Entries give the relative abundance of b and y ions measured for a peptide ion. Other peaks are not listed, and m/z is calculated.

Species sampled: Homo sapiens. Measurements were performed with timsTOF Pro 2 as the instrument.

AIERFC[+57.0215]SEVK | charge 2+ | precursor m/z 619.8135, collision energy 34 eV
246.181; 73 "y(2)",
375.224; 77 "y(3)",
470.272; 55 "b(4)",
617.341; 61 "b(5)",
777.371; 100 "b(6)",
864.403; 50 "b(7)",
993.446; 57 "b(8)",
1092.514; 44 "b(9)"

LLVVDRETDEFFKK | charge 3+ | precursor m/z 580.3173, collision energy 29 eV
227.175; 13 "b(2)",
275.208; 11 "y(2)",
326.244; 10 "b(3)",
407.211; 12 "y(6)++",
422.276; 31 "y(3)",
425.312; 3 "b(4)",
457.735; 11 "y(7)++",
521.282; 4 "b(9)++",
569.345; 21 "y(4)",
600.306; 36 "y(9)++",
657.820; 18 "y(10)++",
659.338; 11 "b(11)++",
698.387; 15 "y(5)",
707.354; 100 "y(11)++",
756.888; 92 "y(12)++",
813.414; 17 "y(6)",
813.430; 48 "y(13)++",
825.483; 9 "b(7)",
914.462; 22 "y(7)",
926.531; 12 "b(8)",
1041.557; 5 "b(9)",
1043.504; 10 "y(8)",
1170.600; 9 "b(10)",
1317.668; 9 "b(11)"

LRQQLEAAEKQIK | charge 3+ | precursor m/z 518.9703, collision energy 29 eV
384.722; 80 "b(6)++",
388.255; 42 "y(3)",
398.251; 57 "b(3)",
526.310; 32 "b(4)",
639.394; 100 "b(5)",
645.393; 99 "y(5)",
648.357; 96 "b(11)++",
704.899; 39 "b(12)++",
716.430; 57 "y(6)",
721.410; 71 "y(12)++",
768.436; 63 "b(6)",
787.467; 43 "y(7)",
839.473; 44 "b(7)",
910.510; 45 "b(8)",
916.510; 49 "y(8)",
1039.553; 41 "b(9)"

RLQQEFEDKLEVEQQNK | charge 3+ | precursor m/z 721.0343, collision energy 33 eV
398.251; 53 "b(3)",
401.714; 54 "b(6)++",
494.259; 93 "y(8)++",
517.273; 42 "y(4)",
526.310; 50 "b(4)",
558.306; 95 "y(9)++",
615.820; 39 "y(10)++",
644.338; 92 "b(10)++",
646.315; 34 "y(5)",
655.352; 34 "b(5)",
708.859; 70 "b(11)++",
745.384; 100 "y(6)",
758.394; 49 "b(12)++",
802.421; 44 "b(6)",
822.915; 46 "b(13)++",
874.427; 34 "y(7)",
886.944; 51 "b(14)++",
931.463; 38 "b(7)",
946.455; 28 "y(15)++",
950.974; 81 "b(15)++",
987.511; 48 "y(8)",
1007.995; 54 "b(16)++",
1046.490; 76 "b(8)",
1174.585; 35 "b(9)",
1416.712; 34 "b(11)"